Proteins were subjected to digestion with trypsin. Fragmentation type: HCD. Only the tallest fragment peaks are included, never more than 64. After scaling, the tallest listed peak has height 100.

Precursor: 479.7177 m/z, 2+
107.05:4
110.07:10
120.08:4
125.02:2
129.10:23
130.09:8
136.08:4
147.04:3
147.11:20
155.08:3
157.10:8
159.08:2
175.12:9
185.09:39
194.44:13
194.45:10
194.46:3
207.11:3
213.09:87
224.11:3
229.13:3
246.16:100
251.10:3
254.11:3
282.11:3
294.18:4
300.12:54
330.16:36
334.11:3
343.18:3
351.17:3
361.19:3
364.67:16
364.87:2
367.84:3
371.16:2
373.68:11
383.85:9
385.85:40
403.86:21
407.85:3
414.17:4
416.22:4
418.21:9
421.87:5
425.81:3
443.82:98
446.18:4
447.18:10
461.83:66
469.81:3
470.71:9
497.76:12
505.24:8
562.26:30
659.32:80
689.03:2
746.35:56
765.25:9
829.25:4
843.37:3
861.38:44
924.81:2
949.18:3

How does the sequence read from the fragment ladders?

The precursor has m/z 479.7177 and charge 2+, which gives a neutral mass of 957.421 Da.

y series, C-terminal end first, starting from the mass of water plus a proton (19.018):
y1 175.12: +156.10 = R
y2 246.16: +71.04 = A
y3 361.19: +115.03 = maybe D
y4 418.21: +57.02 = G
y5 505.24: +87.03 = S
y6 562.26: +57.02 = G
y7 659.32: +97.06 = P
y8 746.35: +87.03 = S
y9 861.38: +115.03 = D
Interval from the last y ion to the full peptide (MH+): 97.05 = P

From the N-terminus, the b series, with one proton (1.007) as its origin:
b2 213.09: +212.08 = perhaps D + P (order unknown)
b3 300.12: +87.03 = S

Reading, N- to C-terminus: PDSPGSG[115.03 Da]AR (unresolved stretches are given as masses).

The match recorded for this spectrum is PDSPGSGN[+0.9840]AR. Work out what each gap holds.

The gap of 115.03 is N[+0.9840], calculated 115.027.
Its calculated mass is 957.415 Da, and the precursor gives 957.421.

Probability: 99%
Explained peaks: 175.12 y1+; 246.16 y2+; 361.19 y3+; 418.21 y4+; 505.24 y5+; 562.26 y6+; 659.32 y7+; 330.16 y7++; 746.35 y8+; 373.68 y8++; 861.38 y9+; 213.09 b2+; 300.12 b3+; 229.13 y2-NH3+; 343.18 y3-H2O+; 364.67 y8-H2O++; 843.37 y9-H2O+; 282.11 b3-H2O+; 185.09 a2+; 470.71 parent-H2O++; 155.08 internal-PG; 414.17 internal-PGSGN[+0.9840]